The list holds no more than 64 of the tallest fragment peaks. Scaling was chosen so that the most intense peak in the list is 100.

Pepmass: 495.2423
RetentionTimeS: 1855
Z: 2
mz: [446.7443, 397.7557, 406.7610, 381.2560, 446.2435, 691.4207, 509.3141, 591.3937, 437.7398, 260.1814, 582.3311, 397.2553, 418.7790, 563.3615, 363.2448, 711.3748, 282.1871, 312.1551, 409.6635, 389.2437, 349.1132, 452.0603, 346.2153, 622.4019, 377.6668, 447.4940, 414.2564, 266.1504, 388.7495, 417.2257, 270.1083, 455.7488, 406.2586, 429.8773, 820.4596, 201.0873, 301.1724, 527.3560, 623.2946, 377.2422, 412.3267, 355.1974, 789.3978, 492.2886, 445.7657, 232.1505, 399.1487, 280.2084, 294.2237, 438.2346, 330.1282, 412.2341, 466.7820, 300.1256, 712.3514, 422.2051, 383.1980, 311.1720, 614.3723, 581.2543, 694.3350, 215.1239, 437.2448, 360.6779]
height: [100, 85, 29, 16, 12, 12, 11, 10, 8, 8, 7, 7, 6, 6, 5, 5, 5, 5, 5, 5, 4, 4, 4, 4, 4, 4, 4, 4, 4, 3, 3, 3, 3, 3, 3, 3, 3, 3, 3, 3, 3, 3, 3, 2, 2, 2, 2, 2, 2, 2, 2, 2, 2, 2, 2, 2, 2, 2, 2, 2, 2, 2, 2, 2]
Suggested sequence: AES(ph)LQVTR(+6) (confidence 99%)
Molecular formula: C31[13C]6H67N12O17P | Theoretical neutral mass: 988.4686 Da | Mass error: +1.5 ppm | Matched intensity: 17% | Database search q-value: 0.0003 | Taxon: Homo sapiens | Observed mass: 988.470 Da | Residues the ladder does not order: A1-E2, T7-R8
Annotation:
201.0873 → b2
270.1083 → b3-98
282.1871 → y2
346.2153 → y6-98^2
363.2448 → y3-18
381.2560 → y3
492.2886 → y4-17
509.3141 → y4
622.4019 → y5
691.4207 → y6-98
711.3748 → b7-98
789.3978 → y6
820.4596 → y7-98

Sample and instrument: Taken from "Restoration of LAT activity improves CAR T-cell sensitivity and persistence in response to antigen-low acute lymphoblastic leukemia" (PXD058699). Biological source: Homo sapiens. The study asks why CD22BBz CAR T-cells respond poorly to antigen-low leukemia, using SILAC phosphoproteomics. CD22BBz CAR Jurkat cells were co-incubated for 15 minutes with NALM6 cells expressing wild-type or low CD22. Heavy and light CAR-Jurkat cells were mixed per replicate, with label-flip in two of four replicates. Sample conditions: strain: Jurkat (CD22BBz CAR clone) co-incubated with NALM6; material: cells; time: 15 min co-incubation; extract: phosphopeptides (TiO2 and Fe-NTA enrichment); fraction: high pH fraction 6. The proteins underwent trypsin digestion. Fragment spectra were generated by HCD and measured on Q Exactive HF-X.